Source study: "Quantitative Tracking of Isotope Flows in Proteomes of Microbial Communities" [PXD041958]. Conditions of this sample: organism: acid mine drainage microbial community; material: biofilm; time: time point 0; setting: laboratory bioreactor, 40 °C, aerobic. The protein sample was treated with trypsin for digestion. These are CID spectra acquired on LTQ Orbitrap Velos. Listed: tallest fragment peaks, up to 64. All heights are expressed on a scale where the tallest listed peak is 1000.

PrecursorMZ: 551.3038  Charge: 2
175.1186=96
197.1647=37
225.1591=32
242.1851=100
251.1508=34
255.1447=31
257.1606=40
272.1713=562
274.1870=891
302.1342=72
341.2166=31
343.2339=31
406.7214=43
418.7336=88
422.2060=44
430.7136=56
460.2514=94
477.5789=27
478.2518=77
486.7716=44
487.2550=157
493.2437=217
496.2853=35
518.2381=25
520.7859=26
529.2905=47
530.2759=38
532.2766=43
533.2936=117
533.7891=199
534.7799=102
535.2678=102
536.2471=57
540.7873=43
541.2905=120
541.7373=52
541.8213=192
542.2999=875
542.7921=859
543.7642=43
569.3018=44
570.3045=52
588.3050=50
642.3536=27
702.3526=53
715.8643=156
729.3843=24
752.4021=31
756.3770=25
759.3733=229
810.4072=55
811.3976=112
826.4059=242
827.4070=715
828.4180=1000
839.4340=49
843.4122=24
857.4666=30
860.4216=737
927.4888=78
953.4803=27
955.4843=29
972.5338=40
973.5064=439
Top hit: KLTGNQGEVR
Estimated probability: 0.99
Chemical formula: C45H80N16O16
Error: -0.7 ppm
Precursor neutral mass: 1100.593 Da
Order not shown by the fragments: G7-E8
Assignments:
828.4180,b8
274.1870,y2
542.2999,precursor-H2O²⁺
542.7921,precursor-NH3²⁺
860.4216,y8
973.5064,y9
759.3733,y7
487.2550,y9²⁺
811.3976,b8-NH3
242.1851,b2
175.1186,y1
460.2514,y4
927.4888,b9
478.2518,y9-H2O²⁺
430.7136,y8²⁺
810.4072,b8-H2O
702.3526,y6
570.3045,y5-H2O
588.3050,y5
257.1606,y2-NH3
496.2853,b5-H2O
225.1591,b2-NH3
343.2339,b3
642.3536,b6